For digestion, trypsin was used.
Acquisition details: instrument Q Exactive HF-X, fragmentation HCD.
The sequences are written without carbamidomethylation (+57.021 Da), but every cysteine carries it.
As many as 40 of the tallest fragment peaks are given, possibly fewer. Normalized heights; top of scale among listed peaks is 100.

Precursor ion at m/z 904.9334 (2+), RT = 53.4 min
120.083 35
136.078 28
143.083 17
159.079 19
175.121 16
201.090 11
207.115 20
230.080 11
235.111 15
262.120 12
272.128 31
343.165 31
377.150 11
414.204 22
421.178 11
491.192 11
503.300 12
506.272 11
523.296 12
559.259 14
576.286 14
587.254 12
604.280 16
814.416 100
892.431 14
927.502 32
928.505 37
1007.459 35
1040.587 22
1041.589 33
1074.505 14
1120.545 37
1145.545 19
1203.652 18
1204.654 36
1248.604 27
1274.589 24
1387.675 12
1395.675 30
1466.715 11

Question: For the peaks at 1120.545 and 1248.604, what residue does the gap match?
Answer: Observed difference: 128.059. Matching residue: glutamine (Q). Residue mass: 128.059.

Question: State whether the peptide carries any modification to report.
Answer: No reportable modification.

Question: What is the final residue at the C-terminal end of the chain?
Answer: R, arginine.

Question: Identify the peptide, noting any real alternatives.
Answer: AAEAAFQLDEEMSQIR
Confidence: 0.90

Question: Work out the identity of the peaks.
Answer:
175.121,y1
503.300,y4
892.431,y7
1007.459,y8
1120.545,y9
1248.604,y10
1395.675,y11
1466.715,y12
143.083,b2
272.128,b3
343.165,b4
414.204,b5
120.083,F immonium
Another precursor seems to contribute: FNDNLYLLPAAQNADK, 2+, precursor 903.96. Ions: b2 262.120, b3 377.150, b4 491.192, b5 604.280, y8 814.416, y9 927.502, y10 1040.587, y11 1203.652